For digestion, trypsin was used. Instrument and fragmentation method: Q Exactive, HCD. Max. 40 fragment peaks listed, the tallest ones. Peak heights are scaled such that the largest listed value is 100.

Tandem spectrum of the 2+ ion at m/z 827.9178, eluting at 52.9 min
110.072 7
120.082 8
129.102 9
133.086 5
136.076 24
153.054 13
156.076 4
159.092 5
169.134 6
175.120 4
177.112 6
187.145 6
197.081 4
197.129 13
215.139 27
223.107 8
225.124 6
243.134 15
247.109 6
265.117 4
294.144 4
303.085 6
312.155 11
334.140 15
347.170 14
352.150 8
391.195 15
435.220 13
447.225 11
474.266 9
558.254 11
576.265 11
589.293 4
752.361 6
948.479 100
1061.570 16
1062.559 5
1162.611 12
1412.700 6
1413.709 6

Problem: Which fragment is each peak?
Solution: 175.120 = y1 +R | 474.266 = y4 +ELG | 589.293 = y5 +D | 752.361 = y6 +Y | 948.479 = y8 +PV | 1061.570 = y9 +L | 1162.611 = y10 +T | 1412.700 = y12 +SY | 243.134 = b2 +EI | 225.124 = b2-18 | 312.155 = b3-18 | 576.265 = b5-18 | 215.139 = a2 | 169.134 = internal-PV-28 | 197.129 = internal-PV | 247.109 = internal-YT-18 | 265.117 = internal-YT | 334.140 = internal-SYT-18 | 352.150 = internal-SYT | 136.076 = immonium Y | 1413.709 = y12 13C

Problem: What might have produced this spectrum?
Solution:
1. EISYTLPVYDELGR: 99%

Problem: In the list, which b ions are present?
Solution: b2.